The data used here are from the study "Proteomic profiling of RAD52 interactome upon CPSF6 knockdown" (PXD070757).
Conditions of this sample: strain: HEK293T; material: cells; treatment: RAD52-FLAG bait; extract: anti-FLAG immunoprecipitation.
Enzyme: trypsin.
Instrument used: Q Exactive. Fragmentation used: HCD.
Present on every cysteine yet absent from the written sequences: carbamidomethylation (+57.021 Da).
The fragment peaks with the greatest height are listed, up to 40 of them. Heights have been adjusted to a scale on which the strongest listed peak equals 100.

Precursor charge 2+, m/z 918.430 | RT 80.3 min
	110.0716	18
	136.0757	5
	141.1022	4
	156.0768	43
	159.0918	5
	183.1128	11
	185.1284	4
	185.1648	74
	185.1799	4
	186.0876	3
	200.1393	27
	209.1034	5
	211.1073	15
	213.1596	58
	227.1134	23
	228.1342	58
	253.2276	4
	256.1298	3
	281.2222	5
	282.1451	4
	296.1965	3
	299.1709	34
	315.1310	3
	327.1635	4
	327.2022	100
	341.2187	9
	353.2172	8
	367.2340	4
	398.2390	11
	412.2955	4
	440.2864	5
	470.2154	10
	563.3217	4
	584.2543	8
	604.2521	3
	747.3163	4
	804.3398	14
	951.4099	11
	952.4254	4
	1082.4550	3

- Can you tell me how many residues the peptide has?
  A total of 16 residues.

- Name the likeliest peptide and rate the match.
  1. VINLANEMFGYNGWAH (near certain)

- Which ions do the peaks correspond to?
  327.2022	b3
185.1648	a2
228.1342	internal IN
213.1596	b2
156.0768	y1
299.1709	internal NLA
200.1393	internal IN-CO
227.1134	y2
110.0716	imm H
804.3398	y7
951.4099	y8
470.2154	y4
341.2187	internal INL
584.2543	y5
159.0918	imm W
440.2864	b4
136.0757	imm Y
209.1034	y2-H2O
747.3163	y6
185.1284	internal LA
315.1310	internal ANE
186.0876	internal AN
1082.4550	y9

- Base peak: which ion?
  m/z 327.2022 corresponds to b3, i.e. the first 3 residues (VIN), charge 1+.

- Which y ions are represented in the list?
  y1, y2, y4, y5, y6, y7, y8 and y9.